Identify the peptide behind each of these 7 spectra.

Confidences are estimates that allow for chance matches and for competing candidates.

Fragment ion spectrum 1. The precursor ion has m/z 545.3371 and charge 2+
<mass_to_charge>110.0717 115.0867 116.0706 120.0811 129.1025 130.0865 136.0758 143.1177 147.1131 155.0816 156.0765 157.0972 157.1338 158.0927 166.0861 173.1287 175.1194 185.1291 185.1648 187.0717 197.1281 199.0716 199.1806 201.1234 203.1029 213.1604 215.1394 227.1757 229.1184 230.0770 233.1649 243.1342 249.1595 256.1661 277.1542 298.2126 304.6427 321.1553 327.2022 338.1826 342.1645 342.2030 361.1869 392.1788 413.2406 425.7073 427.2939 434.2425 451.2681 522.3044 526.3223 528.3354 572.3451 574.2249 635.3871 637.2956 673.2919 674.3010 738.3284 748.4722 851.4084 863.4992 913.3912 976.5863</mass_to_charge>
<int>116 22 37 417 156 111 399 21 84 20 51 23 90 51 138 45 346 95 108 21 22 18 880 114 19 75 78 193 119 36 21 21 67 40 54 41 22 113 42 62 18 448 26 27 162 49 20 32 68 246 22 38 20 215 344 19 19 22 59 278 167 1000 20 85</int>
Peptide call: LIDILAIYR
Conf.: 99%
Identified fragments: 136.08 [imm. Y], 157.13 [int LA-CO], 158.09 [y1-NH3], 175.12 [y1], 185.13 [int LA], 199.18 [a2], 201.12 [int ID-CO], 227.18 [b2], 229.12 [int ID], 249.16 [int IY-CO], 277.15 [int IY], 298.21 [int ILA], 321.16 [y2-NH3], 338.18 [y2], 342.20 [b3], 413.24 [int DILA], 434.24 [y3-NH3], 451.27 [y3], 522.30 [y4], 635.39 [y5], 748.47 [y6], 863.50 [y7], 976.59 [y8]

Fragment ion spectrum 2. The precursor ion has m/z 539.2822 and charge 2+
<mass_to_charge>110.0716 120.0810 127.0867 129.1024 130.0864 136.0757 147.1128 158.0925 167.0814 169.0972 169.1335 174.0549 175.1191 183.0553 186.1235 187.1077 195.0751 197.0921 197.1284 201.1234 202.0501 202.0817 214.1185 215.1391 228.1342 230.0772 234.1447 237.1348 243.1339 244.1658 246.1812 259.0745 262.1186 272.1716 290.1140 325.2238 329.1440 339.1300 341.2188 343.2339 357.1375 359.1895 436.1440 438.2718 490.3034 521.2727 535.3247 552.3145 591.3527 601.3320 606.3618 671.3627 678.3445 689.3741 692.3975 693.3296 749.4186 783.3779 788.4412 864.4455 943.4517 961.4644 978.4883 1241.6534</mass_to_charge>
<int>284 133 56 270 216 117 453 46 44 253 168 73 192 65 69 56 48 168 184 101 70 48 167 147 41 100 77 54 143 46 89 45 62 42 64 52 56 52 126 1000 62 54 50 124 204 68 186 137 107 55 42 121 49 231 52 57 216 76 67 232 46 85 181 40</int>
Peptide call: VNN[Deamidated]GTTFPVK
Conf.: 99%
Identified fragments: 120.08 [imm. F], 129.10 [y1-H2O], 130.09 [y1-NH3], 147.11 [y1], 169.13 [int PV-CO], 186.12 [a2], 197.09 [b2-NH3], 197.13 [int PV], 202.08 [int NN[Deamidated]-CO], 214.12 [b2], 230.08 [int NN[Deamidated]], 246.18 [y2], 325.22 [y3-H2O], 329.14 [b3], 343.23 [y3], 490.30 [y4], 591.35 [y5], 692.40 [y6], 749.42 [y7], 864.45 [y8], 961.46 [y9-NH3], 978.49 [y9]

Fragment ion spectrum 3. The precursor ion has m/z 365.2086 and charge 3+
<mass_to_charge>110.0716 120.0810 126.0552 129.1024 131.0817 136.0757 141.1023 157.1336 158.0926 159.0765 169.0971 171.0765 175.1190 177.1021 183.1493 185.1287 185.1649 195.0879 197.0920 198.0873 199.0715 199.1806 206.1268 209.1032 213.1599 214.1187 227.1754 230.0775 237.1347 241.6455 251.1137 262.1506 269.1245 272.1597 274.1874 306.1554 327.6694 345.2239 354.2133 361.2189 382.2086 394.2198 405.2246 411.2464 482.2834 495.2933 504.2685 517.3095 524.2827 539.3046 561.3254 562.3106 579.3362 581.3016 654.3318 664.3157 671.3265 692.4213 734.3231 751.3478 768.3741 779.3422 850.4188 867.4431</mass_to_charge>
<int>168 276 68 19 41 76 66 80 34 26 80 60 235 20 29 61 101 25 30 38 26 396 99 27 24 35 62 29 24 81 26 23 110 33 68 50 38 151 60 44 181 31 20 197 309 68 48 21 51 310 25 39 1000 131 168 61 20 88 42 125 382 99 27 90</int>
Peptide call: LIVNN[Deamidated]GHGLR
Conf.: 99%
Identified fragments: 110.07 [imm. H], 158.09 [y1-NH3], 175.12 [y1], 199.18 [a2], 227.18 [b2], 241.65 [y4++], 327.67 [y6++], 345.22 [y3], 482.28 [y4], 539.30 [y5], 654.33 [y6], 751.35 [y7-NH3], 768.37 [y7], 850.42 [y8-NH3], 867.44 [y8]

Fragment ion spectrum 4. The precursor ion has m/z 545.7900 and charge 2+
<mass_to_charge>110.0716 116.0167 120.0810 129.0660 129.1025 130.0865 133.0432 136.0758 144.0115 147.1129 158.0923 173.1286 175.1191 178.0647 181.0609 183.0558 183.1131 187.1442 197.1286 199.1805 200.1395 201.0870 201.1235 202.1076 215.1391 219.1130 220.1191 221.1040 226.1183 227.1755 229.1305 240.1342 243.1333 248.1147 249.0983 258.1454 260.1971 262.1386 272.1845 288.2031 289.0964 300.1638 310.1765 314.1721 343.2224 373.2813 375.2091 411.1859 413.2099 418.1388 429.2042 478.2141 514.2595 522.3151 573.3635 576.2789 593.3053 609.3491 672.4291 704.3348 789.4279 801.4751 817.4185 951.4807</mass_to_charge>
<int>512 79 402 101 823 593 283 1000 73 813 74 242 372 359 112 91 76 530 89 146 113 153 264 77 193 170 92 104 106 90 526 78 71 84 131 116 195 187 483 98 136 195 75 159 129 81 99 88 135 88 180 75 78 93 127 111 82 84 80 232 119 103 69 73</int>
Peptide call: C[Carbamidomethyl]QEVAELIK picked at isotope +1
Conf.: 90%
Identified fragments: 129.10 [y1-H2O], 130.09 [y1-NH3], 133.04 [a1], 147.11 [y1], 260.20 [y2], 289.10 [b2], 373.28 [y3], 418.14 [b3], 573.36 [y5], 672.43 [y6], 801.48 [y7]

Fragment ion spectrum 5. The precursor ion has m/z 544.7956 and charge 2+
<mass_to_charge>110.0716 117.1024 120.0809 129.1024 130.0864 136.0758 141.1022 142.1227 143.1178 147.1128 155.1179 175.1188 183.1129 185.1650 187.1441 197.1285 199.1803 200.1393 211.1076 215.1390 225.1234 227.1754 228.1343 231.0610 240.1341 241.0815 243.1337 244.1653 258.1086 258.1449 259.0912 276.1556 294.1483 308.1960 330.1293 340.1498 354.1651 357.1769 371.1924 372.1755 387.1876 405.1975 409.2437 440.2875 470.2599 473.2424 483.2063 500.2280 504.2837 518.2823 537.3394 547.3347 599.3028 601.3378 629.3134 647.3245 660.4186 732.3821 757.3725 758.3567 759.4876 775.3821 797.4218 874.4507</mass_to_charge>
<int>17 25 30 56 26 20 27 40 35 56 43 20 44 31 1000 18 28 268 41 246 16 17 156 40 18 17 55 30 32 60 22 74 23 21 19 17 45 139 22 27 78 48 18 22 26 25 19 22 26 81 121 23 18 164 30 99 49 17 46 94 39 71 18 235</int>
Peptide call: TIVQELEEK
Conf.: 99%
Identified fragments: 129.10 [y1-H2O], 130.09 [y1-NH3], 147.11 [y1], 187.14 [a2], 197.13 [b2-H2O], 200.14 [int VQ-CO], 215.14 [b2], 225.12 [int EL-H2O], 228.13 [int VQ], 241.08 [int EE-H2O], 243.13 [int EL], 258.11 [int QE], 258.14 [y2-H2O], 259.09 [int EE], 276.16 [y2], 354.17 [int ELE-H2O], 357.18 [int VQE], 371.19 [int QEL], 372.18 [int ELE], 387.19 [y3-H2O], 405.20 [y3], 470.26 [int IVQE], 518.28 [y4], 629.31 [y5-H2O], 647.32 [y5], 757.37 [y6-H2O], 758.36 [y6-NH3], 775.38 [y6], 874.45 [y7]

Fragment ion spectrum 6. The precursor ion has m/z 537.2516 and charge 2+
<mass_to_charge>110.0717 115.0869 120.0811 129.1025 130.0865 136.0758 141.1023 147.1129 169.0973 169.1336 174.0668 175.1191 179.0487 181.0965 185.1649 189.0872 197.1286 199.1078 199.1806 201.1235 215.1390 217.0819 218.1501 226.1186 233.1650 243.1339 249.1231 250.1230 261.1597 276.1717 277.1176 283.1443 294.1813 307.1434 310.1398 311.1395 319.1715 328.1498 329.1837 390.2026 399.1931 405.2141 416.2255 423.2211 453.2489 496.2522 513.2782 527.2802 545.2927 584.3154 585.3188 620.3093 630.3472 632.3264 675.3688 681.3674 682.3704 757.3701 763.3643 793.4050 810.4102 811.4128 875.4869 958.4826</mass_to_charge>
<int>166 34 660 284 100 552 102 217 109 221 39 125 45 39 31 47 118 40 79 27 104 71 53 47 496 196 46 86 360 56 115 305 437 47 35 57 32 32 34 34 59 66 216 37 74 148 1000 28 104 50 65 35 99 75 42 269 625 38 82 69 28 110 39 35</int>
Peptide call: YFMSPTEAK
Conf.: 85%
Identified fragments: 120.08 [imm. F], 129.10 [y1-H2O], 130.09 [y1-NH3], 136.08 [imm. Y], 147.11 [y1], 201.12 [y2-NH3], 218.15 [y2], 283.14 [a2], 310.14 [int PTE-H2O], 311.14 [b2], 328.15 [int PTE], 329.18 [y3-H2O], 527.28 [y5-H2O], 545.29 [y5], 632.33 [y6], 763.36 [y7]

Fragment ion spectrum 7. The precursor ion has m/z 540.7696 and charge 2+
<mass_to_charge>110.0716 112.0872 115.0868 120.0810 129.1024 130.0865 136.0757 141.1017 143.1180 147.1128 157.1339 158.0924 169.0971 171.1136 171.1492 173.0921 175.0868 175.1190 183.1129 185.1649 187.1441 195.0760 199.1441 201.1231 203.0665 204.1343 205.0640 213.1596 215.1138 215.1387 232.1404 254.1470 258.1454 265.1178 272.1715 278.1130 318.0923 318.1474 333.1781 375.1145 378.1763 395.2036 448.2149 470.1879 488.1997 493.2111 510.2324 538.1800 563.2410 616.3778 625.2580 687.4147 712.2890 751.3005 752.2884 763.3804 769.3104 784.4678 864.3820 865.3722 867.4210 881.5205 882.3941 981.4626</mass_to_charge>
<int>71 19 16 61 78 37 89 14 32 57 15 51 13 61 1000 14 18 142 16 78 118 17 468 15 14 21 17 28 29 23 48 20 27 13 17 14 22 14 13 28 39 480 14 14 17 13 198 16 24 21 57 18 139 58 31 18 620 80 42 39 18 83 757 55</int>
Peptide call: VVLGSDDYGR
Conf.: 99%
Identified fragments: 112.09 [imm. R-NH3], 136.08 [imm. Y], 143.12 [int LG-CO], 158.09 [y1-NH3], 171.11 [int LG], 171.15 [a2], 175.12 [y1], 185.16 [int VL-CO], 199.14 [b2], 203.07 [int SD], 213.16 [int VL], 215.11 [y2-NH3], 232.14 [y2], 258.15 [int LGS], 318.09 [int SDD], 375.11 [int GSDD], 378.18 [y3-NH3], 395.20 [y3], 510.23 [y4], 625.26 [y5], 712.29 [y6], 751.30 [y7-H2O], 752.29 [y7-NH3], 769.31 [y7], 864.38 [y8-H2O], 865.37 [y8-NH3], 882.39 [y8], 981.46 [y9]

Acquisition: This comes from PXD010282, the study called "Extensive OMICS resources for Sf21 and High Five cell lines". Species listed for the study: Spodoptera frugiperda and Trichoplusia ni. The sample: strain: Sf21; material: cells; extract: tryptic peptides, high pH reversed-phase prefractionated; method: MaxQuant Andromeda peak list, HCD FTMS. Protease: trypsin. The software merged each recognised isotope cluster into one peak at charge 1.